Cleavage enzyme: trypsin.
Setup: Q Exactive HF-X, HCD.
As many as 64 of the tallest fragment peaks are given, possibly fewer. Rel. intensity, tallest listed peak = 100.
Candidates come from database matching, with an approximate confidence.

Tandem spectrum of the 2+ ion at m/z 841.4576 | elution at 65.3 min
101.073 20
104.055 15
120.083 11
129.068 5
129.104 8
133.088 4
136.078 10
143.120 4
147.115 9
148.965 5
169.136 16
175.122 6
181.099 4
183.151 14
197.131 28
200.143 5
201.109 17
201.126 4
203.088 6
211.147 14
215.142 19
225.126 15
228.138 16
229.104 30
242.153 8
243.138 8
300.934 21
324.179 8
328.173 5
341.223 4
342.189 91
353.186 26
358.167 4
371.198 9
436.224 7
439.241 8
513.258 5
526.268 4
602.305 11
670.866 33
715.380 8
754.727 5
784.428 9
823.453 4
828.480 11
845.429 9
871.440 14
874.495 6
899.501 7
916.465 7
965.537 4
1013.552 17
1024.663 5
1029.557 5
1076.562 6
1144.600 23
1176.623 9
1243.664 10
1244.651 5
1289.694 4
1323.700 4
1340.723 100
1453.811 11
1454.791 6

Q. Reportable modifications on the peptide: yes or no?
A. No modifications to list.

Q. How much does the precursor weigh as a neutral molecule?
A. Multiplying (m/z − 1.00728) by 2 gives a neutral mass of 1680.901 Da.

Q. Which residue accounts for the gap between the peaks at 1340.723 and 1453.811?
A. The two peaks differ by 113.088; this matches leucine or isoleucine (L/I), residue mass 113.084.

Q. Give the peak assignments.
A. 175.122 (y1 +R) | 602.305 (y4 +YYT) | 715.380 (y5 +I) | 828.480 (y6 +L) | 899.501 (y7 +A) | 1013.552 (y8 +N) | 1144.600 (y9 +M) | 1340.723 (y11 +PV) | 670.866 (y11(2+)) | 1453.811 (y12 +I) | 229.104 (b2 +MP) | 342.189 (b3 +I) | 439.241 (b4 +P) | 1243.664 (b11) | 1323.700 (y11-NH3) | 324.179 (b3-H2O) | 201.109 (a2) | 169.136 (internal PV-CO) | 183.151 (internal PI-CO) | 197.131 (internal PV) | 211.147 (internal PI) | 328.173 (internal PVM) | 513.258 (internal PVMNA) | 104.055 (imm M) | 136.078 (imm Y)

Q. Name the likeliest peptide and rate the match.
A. MPIPVMNALIYYTR - near certain, 99%
Probable co-eluting peptide: ELQLEENLTYLFIAHDLSM[+15.9949]VK, 3+, precursor 841.45. Ions: 147.115 (y1) | 243.138 (b2) | 371.198 (b3) | 845.429 (y7) | 916.465 (y8) | 1029.557 (y9) | 1176.623 (y10)